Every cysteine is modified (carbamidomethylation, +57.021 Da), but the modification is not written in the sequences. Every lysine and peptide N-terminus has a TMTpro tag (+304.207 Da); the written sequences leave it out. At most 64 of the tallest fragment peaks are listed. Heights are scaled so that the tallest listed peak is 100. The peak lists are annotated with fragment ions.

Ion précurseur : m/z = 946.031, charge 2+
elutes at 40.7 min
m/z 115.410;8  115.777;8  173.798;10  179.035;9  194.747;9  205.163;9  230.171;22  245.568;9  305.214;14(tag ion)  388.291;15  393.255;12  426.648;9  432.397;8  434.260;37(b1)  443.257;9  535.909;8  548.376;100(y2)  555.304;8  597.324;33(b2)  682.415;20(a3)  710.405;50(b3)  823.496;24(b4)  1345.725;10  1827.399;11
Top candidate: EYLLQYNDPK [0.99]
Theoretical neutral mass: 1890.0384 Da
Backbone bonds with an ion: 5 of 9
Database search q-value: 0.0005
Protein: NADH dehydrogenase [ubiquinone] 1 beta subcomplex subunit 4 (Ndufb4, Q9CQC7)
Position in protein: 46-55
Organism: Mus musculus
Order not shown by the fragments: Q5-D8, P9-K10

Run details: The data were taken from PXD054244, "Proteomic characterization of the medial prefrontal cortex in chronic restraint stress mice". organism=Mus musculus. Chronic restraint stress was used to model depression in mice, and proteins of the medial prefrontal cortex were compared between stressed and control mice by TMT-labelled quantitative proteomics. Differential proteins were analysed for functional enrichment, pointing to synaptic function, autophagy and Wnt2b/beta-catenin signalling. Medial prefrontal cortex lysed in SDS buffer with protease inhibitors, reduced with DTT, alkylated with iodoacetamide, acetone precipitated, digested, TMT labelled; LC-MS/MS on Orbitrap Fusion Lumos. Experimental condition: material: medial prefrontal cortex. Enzymatic digestion was performed using trypsin. Instrument for these spectra: Orbitrap Fusion Lumos.